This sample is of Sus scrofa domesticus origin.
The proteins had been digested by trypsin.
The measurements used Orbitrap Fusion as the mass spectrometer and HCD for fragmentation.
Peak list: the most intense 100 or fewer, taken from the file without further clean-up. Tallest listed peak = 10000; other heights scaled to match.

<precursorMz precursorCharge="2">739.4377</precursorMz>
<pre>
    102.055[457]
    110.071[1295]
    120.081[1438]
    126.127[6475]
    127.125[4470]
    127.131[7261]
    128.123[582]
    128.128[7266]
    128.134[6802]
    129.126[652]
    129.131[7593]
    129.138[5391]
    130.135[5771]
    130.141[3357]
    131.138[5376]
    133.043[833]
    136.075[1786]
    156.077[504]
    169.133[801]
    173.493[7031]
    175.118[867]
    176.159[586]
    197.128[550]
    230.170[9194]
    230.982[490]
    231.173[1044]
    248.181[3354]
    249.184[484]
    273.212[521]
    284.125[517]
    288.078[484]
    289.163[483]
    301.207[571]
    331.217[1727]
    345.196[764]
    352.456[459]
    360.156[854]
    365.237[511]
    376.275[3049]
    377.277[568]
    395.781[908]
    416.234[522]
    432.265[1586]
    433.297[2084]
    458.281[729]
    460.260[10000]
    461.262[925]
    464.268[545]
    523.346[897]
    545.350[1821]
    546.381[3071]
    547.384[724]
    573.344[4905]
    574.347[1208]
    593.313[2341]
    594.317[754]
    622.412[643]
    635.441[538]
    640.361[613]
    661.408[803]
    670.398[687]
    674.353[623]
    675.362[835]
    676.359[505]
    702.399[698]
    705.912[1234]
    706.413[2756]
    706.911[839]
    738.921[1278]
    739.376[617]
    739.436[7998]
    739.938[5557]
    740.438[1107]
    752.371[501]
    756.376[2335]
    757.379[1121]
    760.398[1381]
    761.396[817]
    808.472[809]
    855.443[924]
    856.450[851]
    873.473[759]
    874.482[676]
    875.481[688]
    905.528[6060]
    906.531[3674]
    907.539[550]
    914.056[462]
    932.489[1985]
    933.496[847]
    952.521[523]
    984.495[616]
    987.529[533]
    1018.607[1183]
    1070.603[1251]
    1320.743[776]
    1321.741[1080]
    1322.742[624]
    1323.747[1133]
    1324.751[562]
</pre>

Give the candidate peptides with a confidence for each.
[+229.1629]-TEIPFDLGK[+229.1629]
Confidence: 99%

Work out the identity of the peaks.
376.275 is y1 | 433.297 is y2 | 546.381 is y3 | 661.408 is y4 | 808.472 is y5 | 905.528 is y6 | 1018.607 is y7 | 331.217 is b1 | 460.260 is b2 | 573.344 is b3 | 670.398 is b4 | 932.489 is b6 | 432.265 is a2 | 545.350 is a3 | 739.436 is p^2+ | 360.156 is int. PFD | 102.055 is imm. E | 120.081 is imm. F | 230.170 is tag ion | 126.127 is tag reporter | 127.125 is tag reporter | 127.131 is tag reporter | 128.123 is tag reporter | 128.128 is tag reporter | 128.134 is tag reporter | 129.126 is tag reporter | 129.131 is tag reporter | 129.138 is tag reporter | 130.135 is tag reporter | 130.141 is tag reporter | 131.138 is tag reporter | 231.173 is tag ion iso1 | 377.277 is y1 iso1 | 461.262 is b2 iso1 | 547.384 is y3 iso1 | 574.347 is b3 iso1 | 739.938 is p^2+ iso1 | 740.438 is p^2+ iso2 | 906.531 is y6 iso1 | 907.539 is y6 iso2 | 933.496 is b6 iso1

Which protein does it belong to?
Myomesin-3 (MYOM3, A0A4X1VZ22), residues 636 to 644; the same sequence is also encoded elsewhere (other genes: 1).

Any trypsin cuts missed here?
None were missed.

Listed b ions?
b1, b2, b3, b4 and b6.

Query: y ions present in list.
y1, y2, y3, y4, y5, y6 and y7.